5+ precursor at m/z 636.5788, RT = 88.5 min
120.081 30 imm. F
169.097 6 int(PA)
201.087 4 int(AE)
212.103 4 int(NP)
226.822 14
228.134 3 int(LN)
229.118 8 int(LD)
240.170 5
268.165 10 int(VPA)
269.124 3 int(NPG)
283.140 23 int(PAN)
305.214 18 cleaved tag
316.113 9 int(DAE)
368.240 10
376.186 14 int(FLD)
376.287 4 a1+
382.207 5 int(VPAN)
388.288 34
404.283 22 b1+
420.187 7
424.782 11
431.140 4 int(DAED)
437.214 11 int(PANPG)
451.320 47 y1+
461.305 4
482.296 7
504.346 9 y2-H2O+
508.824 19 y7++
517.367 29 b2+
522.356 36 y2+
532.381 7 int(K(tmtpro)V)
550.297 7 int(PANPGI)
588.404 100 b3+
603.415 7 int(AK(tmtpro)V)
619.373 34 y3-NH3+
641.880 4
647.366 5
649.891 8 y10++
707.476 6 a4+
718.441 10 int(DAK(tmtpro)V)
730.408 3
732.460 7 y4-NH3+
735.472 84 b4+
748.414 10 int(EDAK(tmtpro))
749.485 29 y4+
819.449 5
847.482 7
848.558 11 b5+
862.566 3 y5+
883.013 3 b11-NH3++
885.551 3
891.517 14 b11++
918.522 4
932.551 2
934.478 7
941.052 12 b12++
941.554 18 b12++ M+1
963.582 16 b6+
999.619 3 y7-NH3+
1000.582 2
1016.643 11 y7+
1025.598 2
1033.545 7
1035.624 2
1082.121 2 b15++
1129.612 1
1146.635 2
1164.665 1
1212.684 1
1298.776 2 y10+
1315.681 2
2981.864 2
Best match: (tmtpro)-VLAFLDAEDAK(tmtpro)VPANPGILNAK(tmtpro)
Posterior probability: 99%
Intensity explained: 82%
Bonds covered: 13 of 21
Source protein: Small ribosomal subunit protein bS1 (rpsA, Q6MP05)
Position in protein: 11-32
Taxon: Bdellovibrio bacteriovorus
Measured neutral mass: 3177.858 Da
Order not fixed by the main ion series: A7-K11, P13-N15, P16-G17, L19-N20

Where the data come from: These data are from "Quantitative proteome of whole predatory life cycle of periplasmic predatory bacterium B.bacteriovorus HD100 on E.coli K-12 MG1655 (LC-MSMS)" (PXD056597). This one is from Bdellovibrio bacteriovorus HD100. Sample details: strain: HD100 and K-12 MG1655; material: cell pellet; genotype: wild type; medium: Ca/HEPES buffer. Proteolysis was carried out with trypsin. MS used: Orbitrap Fusion Lumos.